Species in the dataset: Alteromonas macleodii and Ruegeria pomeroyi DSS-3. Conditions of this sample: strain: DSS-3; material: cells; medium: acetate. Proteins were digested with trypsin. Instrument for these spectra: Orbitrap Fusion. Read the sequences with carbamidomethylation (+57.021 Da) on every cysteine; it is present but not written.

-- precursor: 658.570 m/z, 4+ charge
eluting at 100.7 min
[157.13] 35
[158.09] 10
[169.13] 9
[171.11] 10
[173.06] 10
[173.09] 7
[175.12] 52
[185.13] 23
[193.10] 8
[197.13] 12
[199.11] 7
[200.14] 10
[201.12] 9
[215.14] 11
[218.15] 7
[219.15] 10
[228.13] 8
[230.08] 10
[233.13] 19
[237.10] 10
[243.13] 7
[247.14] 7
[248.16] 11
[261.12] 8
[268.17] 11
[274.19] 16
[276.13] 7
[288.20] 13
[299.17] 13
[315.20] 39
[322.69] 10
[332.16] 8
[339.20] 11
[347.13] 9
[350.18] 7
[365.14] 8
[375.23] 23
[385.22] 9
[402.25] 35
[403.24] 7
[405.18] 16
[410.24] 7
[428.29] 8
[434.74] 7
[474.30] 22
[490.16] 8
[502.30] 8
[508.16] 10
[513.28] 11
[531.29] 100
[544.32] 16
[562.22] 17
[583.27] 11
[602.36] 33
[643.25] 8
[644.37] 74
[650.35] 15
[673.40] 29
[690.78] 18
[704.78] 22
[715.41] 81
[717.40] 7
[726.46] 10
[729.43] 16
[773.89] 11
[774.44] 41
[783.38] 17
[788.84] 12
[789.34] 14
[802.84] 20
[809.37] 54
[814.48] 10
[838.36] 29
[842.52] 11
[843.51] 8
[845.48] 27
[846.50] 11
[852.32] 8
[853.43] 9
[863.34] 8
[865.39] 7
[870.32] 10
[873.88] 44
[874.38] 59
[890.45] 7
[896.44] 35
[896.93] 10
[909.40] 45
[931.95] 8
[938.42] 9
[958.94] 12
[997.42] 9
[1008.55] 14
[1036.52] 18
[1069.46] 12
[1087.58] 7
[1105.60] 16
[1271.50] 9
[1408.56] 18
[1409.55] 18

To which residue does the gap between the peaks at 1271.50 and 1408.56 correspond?
The gap amounts to 137.06; the matching residue is histidine (H) at residue mass 137.06.

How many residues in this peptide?
Length: 24 residues.

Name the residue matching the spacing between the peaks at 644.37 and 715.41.
That is a gap of 71.04, so it matches alanine (A) (residue mass 71.04).

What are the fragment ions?
y1+ = 175.12, y2+ = 288.20, y3+ = 402.25, y4+ = 531.29, y5+ = 644.37, y5++ = 322.69, y6+ = 715.41, y7+ = 814.48, b5+ = 643.25, b7+ = 863.34, b11+ = 1271.50, b12+ = 1408.56, b12++ = 704.78, b14++ = 802.84, b15++ = 838.36, b16++ = 873.88, b17++ = 909.40, b18++ = 958.94, y1-NH3+ = 158.09, y3-NH3+ = 385.22, y4-H2O+ = 513.28, int PVA = 268.17, int PVAA = 339.20, int PVAAA = 410.24, b16++ 13C = 874.38, b12+ 13C = 1409.55

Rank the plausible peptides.
DEFNHGYTYSGHPVAAAVALENLR (confidence 99%)